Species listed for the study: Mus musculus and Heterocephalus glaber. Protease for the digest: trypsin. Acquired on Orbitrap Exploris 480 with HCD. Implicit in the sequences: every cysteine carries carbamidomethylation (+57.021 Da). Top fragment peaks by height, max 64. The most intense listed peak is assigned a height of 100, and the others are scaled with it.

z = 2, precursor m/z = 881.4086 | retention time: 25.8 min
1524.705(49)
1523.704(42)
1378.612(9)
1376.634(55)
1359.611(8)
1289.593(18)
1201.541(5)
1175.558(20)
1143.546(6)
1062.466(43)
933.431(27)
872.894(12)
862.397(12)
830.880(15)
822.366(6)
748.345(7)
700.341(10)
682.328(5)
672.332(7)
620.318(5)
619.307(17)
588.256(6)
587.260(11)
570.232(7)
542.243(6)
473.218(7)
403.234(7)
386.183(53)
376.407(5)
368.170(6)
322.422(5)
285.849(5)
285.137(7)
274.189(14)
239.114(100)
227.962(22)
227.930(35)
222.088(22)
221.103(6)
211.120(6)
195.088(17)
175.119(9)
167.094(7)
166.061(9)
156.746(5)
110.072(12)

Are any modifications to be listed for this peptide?
None to report.

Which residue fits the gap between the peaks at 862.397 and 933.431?
Difference 71.034, in line with alanine (A) (residue mass 71.037).

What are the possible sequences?
THFSNIEANESEEVR
Probability correct: 0.99
Next best: -

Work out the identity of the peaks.
110.072 = Imm-H; 175.119 = y1; 211.120 = a2; 221.103 = b2-18; 239.114 = b2; 274.189 = y2; 285.137 = int(HF); 368.170 = b3-18; 386.183 = b3; 403.234 = y3; 473.218 = b4; 570.232 = b5-17; 587.260 = b5; 619.307 = y5; 682.328 = b6-18; 700.341 = b6; 748.345 = y6; 822.366 = y14-17^2+; 830.880 = y14^2+; 862.397 = y7; 872.894 = p-17^2+; 933.431 = y8; 1062.466 = y9; 1175.558 = y10; 1289.593 = y11; 1359.611 = y12-17; 1376.634 = y12; 1523.704 = y13; 1524.705 = y13 isotope

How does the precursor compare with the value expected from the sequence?
theoretical_mz=881.4056; error=+3.5 ppm.

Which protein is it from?
Calpain small subunit 1 (GW7_08930, G5BK08, Heterocephalus glaber), residues 91 to 105; number of other genes with the same peptide: 1.

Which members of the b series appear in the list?
b2, b3, b4, b5 and b6.